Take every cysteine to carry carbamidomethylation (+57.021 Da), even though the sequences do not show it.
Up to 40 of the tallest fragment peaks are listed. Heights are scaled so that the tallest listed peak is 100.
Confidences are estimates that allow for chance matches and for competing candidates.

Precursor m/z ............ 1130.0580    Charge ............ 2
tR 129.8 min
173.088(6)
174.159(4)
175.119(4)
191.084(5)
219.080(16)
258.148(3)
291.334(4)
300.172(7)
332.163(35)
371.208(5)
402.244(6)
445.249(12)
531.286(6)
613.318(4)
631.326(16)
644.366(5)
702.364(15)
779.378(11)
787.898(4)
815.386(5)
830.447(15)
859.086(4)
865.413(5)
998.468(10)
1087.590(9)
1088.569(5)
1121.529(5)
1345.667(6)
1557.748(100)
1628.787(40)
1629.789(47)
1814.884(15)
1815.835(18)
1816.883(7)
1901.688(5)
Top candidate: SMILWAPDEESGIWLEQVR (prob. 99%)
Theoretical neutral mass: 2258.1042 Da
Precursor error: -1.2 ppm
Explained intensity: 83%
Cleavages seen: 12 of 18
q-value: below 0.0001
Precursor neutral mass: 2258.101 Da
Residues the ladder does not order: S1-M2, P7-D8, S11-I13, Q17-V18
Identified fragments: y1+ (175.119); a2+ (191.084); b2+ (219.080); LW internal (300.172); b3+ (332.163); LWA internal (371.208); y3+ (402.244); b4+ (445.249); y4+ (531.286); b5-H2O+ (613.318); b5+ (631.326); y5+ (644.366); b6+ (702.364); y13++ (779.378); y6+ (830.447); y9+ (1087.590); precursor-NH3++ (1121.529); y11+ (1345.667); y13+ (1557.748); y14+ (1628.787); y14+ iso1 (1629.789); y15+ (1814.884)

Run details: Organism(s): Cricetulus griseus. Sample conditions: strain: CHO-K1 (monoclonal antibody producing); material: cells; medium: SFM-II; treatment: temperature shift to 31 °C. Protease: trypsin. Fragmentation was carried out by HCD, with Orbitrap Eclipse as the instrument.